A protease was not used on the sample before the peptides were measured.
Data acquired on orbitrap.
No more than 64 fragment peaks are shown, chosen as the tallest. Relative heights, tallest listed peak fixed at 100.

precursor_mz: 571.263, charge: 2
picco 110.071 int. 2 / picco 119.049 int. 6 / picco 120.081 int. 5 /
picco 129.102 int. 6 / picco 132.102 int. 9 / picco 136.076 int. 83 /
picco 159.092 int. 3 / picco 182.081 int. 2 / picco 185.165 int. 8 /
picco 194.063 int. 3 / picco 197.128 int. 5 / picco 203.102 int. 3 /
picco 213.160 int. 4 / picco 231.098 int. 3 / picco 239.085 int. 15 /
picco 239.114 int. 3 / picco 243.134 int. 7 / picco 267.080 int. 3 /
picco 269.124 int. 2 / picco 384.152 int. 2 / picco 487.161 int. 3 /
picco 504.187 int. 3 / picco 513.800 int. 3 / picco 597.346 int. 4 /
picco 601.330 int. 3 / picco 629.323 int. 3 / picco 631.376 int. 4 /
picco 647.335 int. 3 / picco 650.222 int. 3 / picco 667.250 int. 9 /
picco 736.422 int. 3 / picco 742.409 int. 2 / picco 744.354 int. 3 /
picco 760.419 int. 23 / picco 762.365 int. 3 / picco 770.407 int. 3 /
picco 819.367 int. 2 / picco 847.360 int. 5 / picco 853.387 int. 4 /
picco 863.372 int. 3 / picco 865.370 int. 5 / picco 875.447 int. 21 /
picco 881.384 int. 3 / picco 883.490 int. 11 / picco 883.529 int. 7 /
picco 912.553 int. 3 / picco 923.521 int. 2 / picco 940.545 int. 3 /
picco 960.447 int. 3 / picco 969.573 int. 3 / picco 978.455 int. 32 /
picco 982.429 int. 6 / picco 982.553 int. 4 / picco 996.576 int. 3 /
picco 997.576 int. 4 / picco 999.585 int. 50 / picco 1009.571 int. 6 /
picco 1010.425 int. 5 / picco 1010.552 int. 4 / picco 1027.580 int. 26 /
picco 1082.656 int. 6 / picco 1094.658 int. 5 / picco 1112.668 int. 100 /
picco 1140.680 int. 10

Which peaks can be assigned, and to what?
136.076 imm. Y; 978.455 y8; 760.419 y6; 875.447 y7; 239.085 a2; 667.250 b5; 132.102 y1; 243.134 y2-H2O; 982.429 a8; 1010.425 b8; 853.387 a7; 631.376 y5; 267.080 b2; 881.384 b7; 960.447 y8-H2O; 863.372 b7-H2O; 504.187 internal CDER; 650.222 b5-NH3; 742.409 y6-H2O

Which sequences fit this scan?
1) YCDERITEL [0.99]

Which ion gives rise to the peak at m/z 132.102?
m/z 132.102 is identified as y1, representing the last residue (L), charge 1+.

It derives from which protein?
Hypoxia-inducible factor 1-alpha (HIF1A, Q16665), residues 254 to 262.

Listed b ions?
b2, b5, b7 and b8.